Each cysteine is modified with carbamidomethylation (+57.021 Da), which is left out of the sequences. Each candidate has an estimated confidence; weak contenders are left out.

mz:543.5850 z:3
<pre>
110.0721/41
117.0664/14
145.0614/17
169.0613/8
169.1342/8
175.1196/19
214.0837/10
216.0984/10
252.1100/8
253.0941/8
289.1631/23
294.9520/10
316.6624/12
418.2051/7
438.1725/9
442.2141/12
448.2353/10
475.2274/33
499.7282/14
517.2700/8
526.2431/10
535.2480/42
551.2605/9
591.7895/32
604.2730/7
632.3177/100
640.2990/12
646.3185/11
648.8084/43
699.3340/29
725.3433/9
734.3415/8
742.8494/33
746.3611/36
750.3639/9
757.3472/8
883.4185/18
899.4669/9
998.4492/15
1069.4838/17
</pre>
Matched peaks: 175.1196 [y1] | 448.2353 [y3] | 632.3177 [y5] | 316.6624 [y5 2+] | 746.3611 [y6] | 883.4185 [y7] | 442.2141 [y7 2+] | 998.4492 [y8] | 499.7282 [y8 2+] | 1069.4838 [y9] | 535.2480 [y9 2+] | 591.7895 [y10 2+] | 648.8084 [y11 2+] | 699.3340 [y12 2+] | 742.8494 [y13 2+] | 145.0614 [b2] | 526.2431 [y9-H2O 2+] | 640.2990 [y11-NH3 2+] | 734.3415 [y13-NH3 2+] | 214.0837 [b3-H2O] | 117.0664 [a2] | 216.0984 [int TN] | 252.1100 [int HN] | 253.0941 [int DH] | 438.1725 [int ADHN] | 110.0721 [H immonium]
Best match: GSSTNLADHNPSSWR (secure, 99%)
Modified residues: none
Theoretical neutral mass: 1627.7339 Da
Precursor error: -0.4 ppm
Bonds covered: 11 of 14
From protein: Homeobox protein Meis2 (MEIS2, O14770)
Protein positions: 205-219
Measured neutral mass: 1627.733 Da

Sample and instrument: Sample species: Homo sapiens. Ions fragmented via HCD.